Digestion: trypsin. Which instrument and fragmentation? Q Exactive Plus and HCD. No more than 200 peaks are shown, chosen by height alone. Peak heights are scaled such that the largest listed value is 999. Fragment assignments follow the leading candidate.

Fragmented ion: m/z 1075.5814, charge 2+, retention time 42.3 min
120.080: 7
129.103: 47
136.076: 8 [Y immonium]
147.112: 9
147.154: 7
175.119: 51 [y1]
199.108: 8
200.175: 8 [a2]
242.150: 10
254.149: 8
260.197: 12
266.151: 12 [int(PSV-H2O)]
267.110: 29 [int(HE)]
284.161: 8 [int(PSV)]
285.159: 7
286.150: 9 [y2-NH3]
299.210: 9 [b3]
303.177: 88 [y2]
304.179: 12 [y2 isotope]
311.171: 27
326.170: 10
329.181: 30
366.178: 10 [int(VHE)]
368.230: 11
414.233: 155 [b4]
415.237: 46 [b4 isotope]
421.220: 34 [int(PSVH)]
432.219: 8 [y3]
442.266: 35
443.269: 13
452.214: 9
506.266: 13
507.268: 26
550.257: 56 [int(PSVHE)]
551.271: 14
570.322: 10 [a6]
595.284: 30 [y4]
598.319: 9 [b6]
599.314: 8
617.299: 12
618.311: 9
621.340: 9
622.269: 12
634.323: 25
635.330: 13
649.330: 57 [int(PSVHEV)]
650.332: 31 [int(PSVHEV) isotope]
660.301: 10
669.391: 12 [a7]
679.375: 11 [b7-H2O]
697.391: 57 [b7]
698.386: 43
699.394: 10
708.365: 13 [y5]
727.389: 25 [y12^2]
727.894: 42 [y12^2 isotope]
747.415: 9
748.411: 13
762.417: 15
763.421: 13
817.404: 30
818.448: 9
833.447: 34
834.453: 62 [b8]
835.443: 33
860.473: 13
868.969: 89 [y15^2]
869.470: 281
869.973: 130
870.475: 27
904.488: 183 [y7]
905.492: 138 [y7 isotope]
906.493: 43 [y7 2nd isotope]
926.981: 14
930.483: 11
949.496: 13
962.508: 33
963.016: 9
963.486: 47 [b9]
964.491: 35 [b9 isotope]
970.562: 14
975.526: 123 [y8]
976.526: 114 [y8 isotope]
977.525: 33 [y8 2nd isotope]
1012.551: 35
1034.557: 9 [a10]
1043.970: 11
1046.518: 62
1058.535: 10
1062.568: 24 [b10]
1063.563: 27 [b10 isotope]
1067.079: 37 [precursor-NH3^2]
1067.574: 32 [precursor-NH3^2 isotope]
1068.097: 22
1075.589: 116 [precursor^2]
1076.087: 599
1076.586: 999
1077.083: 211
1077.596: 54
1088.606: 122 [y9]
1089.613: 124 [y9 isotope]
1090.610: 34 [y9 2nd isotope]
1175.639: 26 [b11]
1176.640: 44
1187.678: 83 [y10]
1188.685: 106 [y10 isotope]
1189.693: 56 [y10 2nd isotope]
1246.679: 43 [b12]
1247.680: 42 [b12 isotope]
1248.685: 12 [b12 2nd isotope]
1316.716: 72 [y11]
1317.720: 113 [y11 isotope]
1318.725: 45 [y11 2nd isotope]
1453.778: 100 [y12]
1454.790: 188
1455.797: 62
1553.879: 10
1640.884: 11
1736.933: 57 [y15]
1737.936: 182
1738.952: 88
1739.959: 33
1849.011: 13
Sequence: KVADPSVHEVLAPVIYEQR [very strong]
Theoretical neutral mass: 2149.1532 Da
Error: -2.3 ppm
Matched intensity: 44%
Bond coverage: 14 of 18
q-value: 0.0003
Observed mass: 2149.148 Da